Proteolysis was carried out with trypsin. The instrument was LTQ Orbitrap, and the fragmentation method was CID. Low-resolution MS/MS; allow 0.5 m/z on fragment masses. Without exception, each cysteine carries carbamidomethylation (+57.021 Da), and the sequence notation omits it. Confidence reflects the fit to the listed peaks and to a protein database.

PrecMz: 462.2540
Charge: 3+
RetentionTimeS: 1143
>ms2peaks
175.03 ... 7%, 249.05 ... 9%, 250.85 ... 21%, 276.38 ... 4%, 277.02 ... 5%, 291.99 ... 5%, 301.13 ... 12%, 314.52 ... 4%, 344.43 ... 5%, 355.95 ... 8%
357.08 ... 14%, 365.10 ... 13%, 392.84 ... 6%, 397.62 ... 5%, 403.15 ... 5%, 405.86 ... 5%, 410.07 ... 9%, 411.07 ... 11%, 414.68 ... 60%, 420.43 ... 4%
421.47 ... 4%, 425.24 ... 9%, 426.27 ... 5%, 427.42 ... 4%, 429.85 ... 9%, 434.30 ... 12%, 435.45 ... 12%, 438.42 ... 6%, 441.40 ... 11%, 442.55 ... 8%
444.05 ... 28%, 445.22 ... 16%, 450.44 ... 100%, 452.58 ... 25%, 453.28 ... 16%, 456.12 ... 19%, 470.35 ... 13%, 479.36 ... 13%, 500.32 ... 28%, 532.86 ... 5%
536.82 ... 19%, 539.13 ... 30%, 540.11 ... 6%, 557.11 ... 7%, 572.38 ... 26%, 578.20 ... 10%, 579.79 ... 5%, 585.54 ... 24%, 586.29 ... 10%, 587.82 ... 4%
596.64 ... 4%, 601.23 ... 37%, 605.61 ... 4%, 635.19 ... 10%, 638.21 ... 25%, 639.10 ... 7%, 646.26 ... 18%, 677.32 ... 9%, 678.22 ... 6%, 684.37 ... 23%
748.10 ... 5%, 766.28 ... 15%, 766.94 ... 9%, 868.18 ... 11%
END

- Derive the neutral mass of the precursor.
  1383.740 Da, the result of (m/z minus 1.00728) times 3.

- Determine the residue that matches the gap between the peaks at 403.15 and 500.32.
  Gap of 97.17 observed, consistent with residue mass 97.05 for proline (P).

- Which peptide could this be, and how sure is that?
  1. QLADEVKTPVER | high

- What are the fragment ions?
  y1 at 175.03 | y4++ at 250.85 | y5++ at 301.13 | y6++ at 365.10 | b7++ at 392.84 | y3 at 403.15 | y7++ at 414.68 | b8-H2O++ at 434.30 | y8++ at 479.36 | y4 at 500.32 | y9++ at 536.82 | b5 at 557.11 | y10++ at 572.38 | y5 at 601.23

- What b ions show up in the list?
  b5 and b7.

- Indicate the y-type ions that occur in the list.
  y1, y3, y4, y5, y6, y7, y8, y9 and y10.

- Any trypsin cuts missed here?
  The chain stayed uncut after K7, which makes 1.